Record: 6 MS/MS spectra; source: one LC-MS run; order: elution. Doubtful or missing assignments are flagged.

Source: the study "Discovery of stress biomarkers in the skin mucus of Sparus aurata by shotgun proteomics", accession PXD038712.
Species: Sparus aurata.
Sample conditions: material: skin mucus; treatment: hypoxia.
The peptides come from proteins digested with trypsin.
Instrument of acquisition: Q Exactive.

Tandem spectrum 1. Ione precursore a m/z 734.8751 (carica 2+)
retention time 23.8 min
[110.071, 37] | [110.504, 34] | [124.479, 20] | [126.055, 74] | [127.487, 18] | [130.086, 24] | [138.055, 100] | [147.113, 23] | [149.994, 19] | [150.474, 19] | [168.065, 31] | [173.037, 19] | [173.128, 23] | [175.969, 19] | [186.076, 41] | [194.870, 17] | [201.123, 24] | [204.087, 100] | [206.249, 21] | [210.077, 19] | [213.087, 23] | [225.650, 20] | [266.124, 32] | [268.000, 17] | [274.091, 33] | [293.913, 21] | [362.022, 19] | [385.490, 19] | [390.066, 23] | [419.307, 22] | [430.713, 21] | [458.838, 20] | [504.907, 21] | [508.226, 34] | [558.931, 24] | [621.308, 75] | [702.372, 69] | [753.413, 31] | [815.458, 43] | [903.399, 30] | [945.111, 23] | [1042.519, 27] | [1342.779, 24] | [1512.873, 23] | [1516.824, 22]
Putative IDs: unassigned

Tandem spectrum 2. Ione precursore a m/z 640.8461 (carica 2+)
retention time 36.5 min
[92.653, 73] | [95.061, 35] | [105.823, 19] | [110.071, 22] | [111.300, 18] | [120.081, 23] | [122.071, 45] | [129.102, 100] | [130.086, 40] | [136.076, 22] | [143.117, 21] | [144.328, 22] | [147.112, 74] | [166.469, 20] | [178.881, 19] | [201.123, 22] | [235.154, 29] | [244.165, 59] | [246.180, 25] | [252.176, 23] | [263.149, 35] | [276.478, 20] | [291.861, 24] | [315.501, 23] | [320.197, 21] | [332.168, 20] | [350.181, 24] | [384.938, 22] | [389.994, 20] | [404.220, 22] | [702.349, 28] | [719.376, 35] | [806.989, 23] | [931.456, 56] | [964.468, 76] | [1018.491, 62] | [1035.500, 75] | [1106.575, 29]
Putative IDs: unassigned

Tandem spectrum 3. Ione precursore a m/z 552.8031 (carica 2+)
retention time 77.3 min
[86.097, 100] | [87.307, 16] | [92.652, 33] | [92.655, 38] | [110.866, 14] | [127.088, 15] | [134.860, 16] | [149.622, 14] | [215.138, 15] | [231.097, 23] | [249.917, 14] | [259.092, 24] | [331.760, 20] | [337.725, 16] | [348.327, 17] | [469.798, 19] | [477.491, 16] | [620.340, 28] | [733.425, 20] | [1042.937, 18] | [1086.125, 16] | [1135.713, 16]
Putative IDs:
#1 EELLTAMVAK	medium, 75%
Explained peaks: immonium L/I (86.097), a2 (231.097), b2 (259.092), y6 (620.340), y7 (733.425)

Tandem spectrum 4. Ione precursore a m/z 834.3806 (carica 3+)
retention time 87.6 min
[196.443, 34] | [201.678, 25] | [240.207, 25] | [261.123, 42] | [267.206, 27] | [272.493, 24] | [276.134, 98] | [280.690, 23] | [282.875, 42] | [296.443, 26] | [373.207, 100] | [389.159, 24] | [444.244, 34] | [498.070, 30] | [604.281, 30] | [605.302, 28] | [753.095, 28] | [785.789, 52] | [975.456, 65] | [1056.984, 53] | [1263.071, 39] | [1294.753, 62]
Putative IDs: no peptide assigned

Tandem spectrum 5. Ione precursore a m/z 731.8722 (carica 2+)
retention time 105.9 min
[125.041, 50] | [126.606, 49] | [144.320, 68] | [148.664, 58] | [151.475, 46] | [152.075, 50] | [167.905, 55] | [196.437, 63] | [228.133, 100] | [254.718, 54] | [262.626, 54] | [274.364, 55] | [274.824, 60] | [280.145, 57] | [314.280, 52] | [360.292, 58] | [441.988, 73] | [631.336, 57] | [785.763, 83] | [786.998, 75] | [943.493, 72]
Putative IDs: no reliable match

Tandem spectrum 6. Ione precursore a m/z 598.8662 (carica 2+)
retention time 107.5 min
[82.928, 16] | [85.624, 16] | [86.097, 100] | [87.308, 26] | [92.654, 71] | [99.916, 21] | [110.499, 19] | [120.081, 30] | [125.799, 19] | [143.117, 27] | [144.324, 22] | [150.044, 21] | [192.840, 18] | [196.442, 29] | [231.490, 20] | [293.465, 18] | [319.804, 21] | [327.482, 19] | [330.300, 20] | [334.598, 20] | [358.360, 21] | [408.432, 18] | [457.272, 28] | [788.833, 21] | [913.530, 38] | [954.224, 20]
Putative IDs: unknown